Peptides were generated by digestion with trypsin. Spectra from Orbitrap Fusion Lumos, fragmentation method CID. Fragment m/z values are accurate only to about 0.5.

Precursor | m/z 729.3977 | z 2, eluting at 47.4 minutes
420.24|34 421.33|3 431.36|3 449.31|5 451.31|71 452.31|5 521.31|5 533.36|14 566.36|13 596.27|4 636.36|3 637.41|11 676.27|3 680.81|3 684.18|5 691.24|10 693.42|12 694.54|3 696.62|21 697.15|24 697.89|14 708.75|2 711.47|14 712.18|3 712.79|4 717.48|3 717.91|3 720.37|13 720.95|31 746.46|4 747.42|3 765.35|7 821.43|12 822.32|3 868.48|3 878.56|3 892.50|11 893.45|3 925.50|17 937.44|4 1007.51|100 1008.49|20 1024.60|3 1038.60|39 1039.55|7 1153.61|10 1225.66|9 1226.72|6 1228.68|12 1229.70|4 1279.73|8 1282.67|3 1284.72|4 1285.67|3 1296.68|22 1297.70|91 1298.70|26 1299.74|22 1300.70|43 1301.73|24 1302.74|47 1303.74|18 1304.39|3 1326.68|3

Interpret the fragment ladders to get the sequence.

From precursor m/z 729.3977 and charge 2+, the neutral mass comes to 1456.781 Da.

Here is the y series, read from the C-terminus and starting from water plus a proton (19.018):
y1 451.31: +432.29 = K(+304.21)
y2 566.36: +115.05 = D
y3 637.41: +71.05 = A
y5 925.50: +288.09 = tentatively C(+57.02) + Q, order unknown
y6 1038.60: +113.10 = L/I
Going from the last y ion to the whole peptide (MH+): 419.19 = D with the terminal +304.21

b series, read from the N-terminus, starting from a proton (1.007):
b1 420.24: +419.23 = D with the terminal +304.21
b2 533.36: +113.12 = L/I
b3 693.42: +160.06 = C(+57.02)
b4 821.43: +128.01 = Q
b5 892.50: +71.07 = A
b6 1007.51: +115.01 = D
MH+ - H2O - last b ion: 432.27 = K(+304.21)

The peptide in the match is (+304.21)-DLC(+57.02)QADK(+304.21), at 1456.784 Da by calculation. The steps do not tell L from I, so the letters chosen there are not shown by the ladders.

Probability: 99%
Annotated peaks:
* 420.24 = b1+
* 421.33 = b1+ M+1
* 451.31 = y1+
* 452.31 = y1+ M+1
* 533.36 = b2+
* 566.36 = y2+
* 637.41 = y3+
* 693.42 = b3+
* 694.54 = b3+ M+1
* 720.37 = p-H2O++
* 821.43 = b4+
* 822.32 = b4+ M+1
* 892.50 = b5+
* 893.45 = b5+ M+1
* 925.50 = y5+
* 1007.51 = b6+
* 1008.49 = b6+ M+1
* 1038.60 = y6+
* 1039.55 = y6+ M+1